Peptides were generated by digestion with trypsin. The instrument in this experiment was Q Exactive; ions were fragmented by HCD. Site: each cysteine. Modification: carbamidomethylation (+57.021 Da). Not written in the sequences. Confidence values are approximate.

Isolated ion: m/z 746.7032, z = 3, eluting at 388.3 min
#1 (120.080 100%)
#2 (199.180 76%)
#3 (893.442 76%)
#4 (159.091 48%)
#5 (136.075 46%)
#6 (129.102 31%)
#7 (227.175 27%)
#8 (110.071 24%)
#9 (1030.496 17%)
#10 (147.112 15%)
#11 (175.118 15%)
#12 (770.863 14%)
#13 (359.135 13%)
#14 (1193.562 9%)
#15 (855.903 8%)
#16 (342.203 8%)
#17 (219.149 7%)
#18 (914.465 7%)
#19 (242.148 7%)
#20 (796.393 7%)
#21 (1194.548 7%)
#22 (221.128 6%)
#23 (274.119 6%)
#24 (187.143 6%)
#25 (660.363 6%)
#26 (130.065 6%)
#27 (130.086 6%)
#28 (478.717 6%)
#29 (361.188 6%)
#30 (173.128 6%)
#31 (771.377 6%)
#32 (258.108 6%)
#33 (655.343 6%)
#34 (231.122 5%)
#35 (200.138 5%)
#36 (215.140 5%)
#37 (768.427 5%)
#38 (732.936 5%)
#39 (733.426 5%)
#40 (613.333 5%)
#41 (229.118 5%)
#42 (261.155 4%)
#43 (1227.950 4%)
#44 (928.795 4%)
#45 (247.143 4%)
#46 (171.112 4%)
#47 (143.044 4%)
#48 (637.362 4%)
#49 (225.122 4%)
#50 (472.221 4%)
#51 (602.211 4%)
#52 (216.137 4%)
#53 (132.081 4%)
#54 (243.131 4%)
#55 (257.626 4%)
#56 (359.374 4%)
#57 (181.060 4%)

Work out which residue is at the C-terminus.
R = arginine.

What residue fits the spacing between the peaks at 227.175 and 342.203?
A residue mass of 115.027, that of aspartate (D), matches the observed gap of 115.028.

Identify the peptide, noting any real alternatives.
{"LIDWGLAEFYHPGTSYNVR": "firm"}

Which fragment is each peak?
110.071  imm. H
120.080  imm. F
136.075  imm. Y
159.091  imm. W
171.112  int(GL)
175.118  y1
199.180  a2
227.175  b2
229.118  int(ID)
242.148  int(GLA)
342.203  b3
359.135  int(DWG)
361.188  y6-H2O++
472.221  int(IDWG)
770.863  y13++
796.393  y7
855.903  y15++
893.442  y8
1030.496  y9
1193.562  y10

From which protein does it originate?
non-specific serine/threonine protein kinase (TRIADDRAFT_50201, B3RVG4, Trichoplax adhaerens), residues 170 to 188.

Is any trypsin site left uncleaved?
Zero.

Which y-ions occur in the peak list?
y1, y7, y8, y9, y10, y13 and y15.